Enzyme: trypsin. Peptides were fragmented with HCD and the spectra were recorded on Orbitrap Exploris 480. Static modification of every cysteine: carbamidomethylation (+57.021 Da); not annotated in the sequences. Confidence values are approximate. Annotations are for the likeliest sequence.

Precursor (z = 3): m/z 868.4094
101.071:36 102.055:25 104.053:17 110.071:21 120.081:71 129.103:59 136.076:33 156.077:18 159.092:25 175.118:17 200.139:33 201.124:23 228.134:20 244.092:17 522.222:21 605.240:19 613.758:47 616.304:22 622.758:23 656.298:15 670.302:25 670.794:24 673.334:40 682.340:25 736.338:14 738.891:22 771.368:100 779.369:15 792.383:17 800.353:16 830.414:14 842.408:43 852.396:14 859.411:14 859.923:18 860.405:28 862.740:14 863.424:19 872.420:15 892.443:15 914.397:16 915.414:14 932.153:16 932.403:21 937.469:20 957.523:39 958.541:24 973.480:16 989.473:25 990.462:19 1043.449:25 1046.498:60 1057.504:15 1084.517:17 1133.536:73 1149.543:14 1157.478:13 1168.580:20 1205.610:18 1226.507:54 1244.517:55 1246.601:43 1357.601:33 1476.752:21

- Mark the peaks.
  156.077	y(1) +H
771.368	y(6)
842.408	y(7) +A
989.473	y(8) +F
1046.498	y(9) +G
1133.536	y(10) +S
1246.601	y(11) +L
800.353	b(6)
914.397	b(7) +N
1043.449	b(8) +E
522.222	b(8)^2+
1157.478	b(10) +GG
1244.517	b(11) +S
622.758	b(11)^2+
1357.601	b(12) +I
779.369	b(14)^2+ +LS
656.298	y(5)-H2O
1226.507	b(11)-H2O
613.758	b(11)-H2O^2+
670.302	b(12)-H2O^2+
670.794	b(12)-NH3^2+
862.740	precursor-NH3^3+
201.124	internal SI
244.092	internal EN
101.071	imm Q
102.055	imm E
110.071	imm H
120.081	imm F

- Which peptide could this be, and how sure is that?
  RQQEEENEGGSILSGFAPEFLEH [99%]

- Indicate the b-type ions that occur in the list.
  b6, b7, b8, b10, b11, b12 and b14.

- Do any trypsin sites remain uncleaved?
  1, namely after R1.

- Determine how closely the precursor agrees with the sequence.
  A theoretical m/z of 868.4051 puts the error at +4.9 ppm.

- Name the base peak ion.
  What appears at m/z 771.368 is y(6), namely the last 6 residues (PEFLEH), charge 1+.